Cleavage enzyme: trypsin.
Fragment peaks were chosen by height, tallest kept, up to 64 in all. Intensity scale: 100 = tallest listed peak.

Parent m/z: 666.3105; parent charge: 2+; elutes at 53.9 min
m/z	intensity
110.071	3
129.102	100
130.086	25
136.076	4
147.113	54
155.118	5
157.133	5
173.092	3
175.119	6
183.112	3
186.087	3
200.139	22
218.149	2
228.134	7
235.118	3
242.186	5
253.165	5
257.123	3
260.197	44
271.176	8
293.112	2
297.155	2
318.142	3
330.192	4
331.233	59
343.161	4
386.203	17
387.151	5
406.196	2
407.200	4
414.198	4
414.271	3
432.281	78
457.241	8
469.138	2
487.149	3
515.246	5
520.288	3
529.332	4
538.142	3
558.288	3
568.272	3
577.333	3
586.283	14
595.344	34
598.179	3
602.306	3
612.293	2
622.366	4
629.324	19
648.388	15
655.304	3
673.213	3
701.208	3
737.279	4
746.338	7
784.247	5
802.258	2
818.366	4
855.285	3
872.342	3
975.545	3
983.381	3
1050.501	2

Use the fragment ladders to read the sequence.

The precursor appears at m/z 666.3105 with charge 2+; its neutral mass is 1330.606 Da.

Start at 19.018 (water plus a proton) and follow the y series from the C-terminus:
y1 147.113: +128.095 = K
y2 260.197: +113.084 = L/I
y3 331.233: +71.036 = A
y4 432.281: +101.048 = T
y5 595.344: +163.063 = Y
y6 746.338: +150.994 = C(+47.98)
Interval from the last y ion to the full peptide (MH+): 585.28 = residues left unassigned

From the N-terminus, the b series, with one proton (1.007) as its origin:
b2 200.139: +199.132 = possibly A + K (order not shown)
b3 271.176: +71.037 = A
b4 386.203: +115.027 = D
b5 457.241: +71.038 = A
b6 586.283: +129.042 = E
b7 737.279: +150.996 = C(+47.98)

Partial sequence: (199.132 Da)ADAEC[Trioxidation]YTALK. L = Leu or Ile.

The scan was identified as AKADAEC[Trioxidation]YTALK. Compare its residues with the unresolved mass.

199.132 = AK (calculated 199.132)
Whole peptide: calculated 1330.607 Da, measured 1330.606.

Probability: 90%
Identified fragments:
y1-18 129.102
y1-17 130.086
Y immonium 136.076
y1 147.113
TA internal 173.092
b2-17 183.112
b2 200.139
y2-18 242.186
b3-18 253.165
y2 260.197
b3 271.176
y3 331.233
b4 386.203
ADAE internal 387.151
y4-18 414.271
y4 432.281
b5 457.241
C[Trioxidation]YTA internal 487.149
a6 558.288
b6-18 568.272
y5-18 577.333
b6 586.283
y5 595.344
b7 737.279
y6 746.338
b9-18 983.381